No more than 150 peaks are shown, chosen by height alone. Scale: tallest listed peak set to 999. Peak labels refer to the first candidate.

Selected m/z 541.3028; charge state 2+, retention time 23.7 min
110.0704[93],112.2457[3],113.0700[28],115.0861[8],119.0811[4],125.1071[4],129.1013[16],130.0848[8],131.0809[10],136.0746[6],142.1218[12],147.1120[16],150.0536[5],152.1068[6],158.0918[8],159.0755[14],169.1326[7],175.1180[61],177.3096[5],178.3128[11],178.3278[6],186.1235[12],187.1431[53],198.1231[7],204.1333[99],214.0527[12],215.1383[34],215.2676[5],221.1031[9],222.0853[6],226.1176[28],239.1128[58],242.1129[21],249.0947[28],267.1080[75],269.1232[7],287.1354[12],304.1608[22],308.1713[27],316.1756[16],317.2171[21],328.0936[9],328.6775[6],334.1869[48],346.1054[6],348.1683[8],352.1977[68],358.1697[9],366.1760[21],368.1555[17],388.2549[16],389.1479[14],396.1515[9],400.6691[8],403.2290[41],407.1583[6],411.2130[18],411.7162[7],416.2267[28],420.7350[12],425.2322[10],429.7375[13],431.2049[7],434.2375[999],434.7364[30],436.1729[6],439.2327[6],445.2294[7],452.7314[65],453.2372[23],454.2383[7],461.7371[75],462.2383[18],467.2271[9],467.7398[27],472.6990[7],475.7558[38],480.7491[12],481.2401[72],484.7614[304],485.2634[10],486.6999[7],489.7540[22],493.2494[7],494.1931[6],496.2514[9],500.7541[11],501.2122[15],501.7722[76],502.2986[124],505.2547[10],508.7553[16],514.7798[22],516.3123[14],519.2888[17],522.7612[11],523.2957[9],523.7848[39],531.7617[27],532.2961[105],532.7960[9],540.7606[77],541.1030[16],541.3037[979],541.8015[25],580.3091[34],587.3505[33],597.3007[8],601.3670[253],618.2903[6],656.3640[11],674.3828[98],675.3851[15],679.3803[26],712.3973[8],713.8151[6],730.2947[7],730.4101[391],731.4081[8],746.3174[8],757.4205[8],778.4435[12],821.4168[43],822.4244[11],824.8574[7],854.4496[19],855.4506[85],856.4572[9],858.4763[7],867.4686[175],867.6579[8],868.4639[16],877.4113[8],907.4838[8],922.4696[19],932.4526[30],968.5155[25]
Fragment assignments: {"175.1180": "y1 +R", "304.1608": "y2 +E", "403.2290": "y3 +V", "502.2986": "y4 +V", "601.3670": "y5 +V", "730.4101": "y6 +E", "867.4686": "y7 +H", "434.2375": "y7^2", "968.5155": "y8 +T", "484.7614": "y8^2", "215.1383": "b2 +LT", "352.1977": "b3 +H", "481.2401": "b4 +E", "580.3091": "b5 +V", "679.3803": "b6 +V", "778.4435": "b7 +V", "907.4838": "b8 +E", "158.0918": "y1-17", "287.1354": "y2-17", "712.3973": "y6-18", "425.2322": "y7-18^2", "475.7558": "y8-18^2", "334.1869": "b3-18", "187.1431": "a2", "532.2961": "p-18^2", "541.3037": "p^2", "221.1031": "internal TH-18", "239.1128": "internal TH", "267.1080": "internal HE", "348.1683": "internal HEV-18", "366.1760": "internal HEV", "368.1555": "internal THE", "467.2271": "internal THEV", "110.0704": "imm H", "434.7364": "y7^2 iso1", "485.2634": "y8^2 iso1", "532.7960": "p-18^2 iso1", "541.8015": "p^2 iso1", "731.4081": "y6 iso1"}
Peptide candidates:
- LTHEVVVER (prob. 99%)
Modified residues: none
Chemical formula: C47H80N14O15
Mass error: -1.6 ppm
Cleavages seen: 8 of 8
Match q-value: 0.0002
Observed mass: 1080.591 Da
Residues whose order the peaks leave open: none

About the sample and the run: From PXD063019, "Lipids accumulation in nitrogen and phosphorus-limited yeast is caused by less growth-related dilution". The study's record names Yarrowia lipolytica and Rhodotorula toruloides. The peptides result from digestion with trypsin. The data were collected using HCD fragmentation.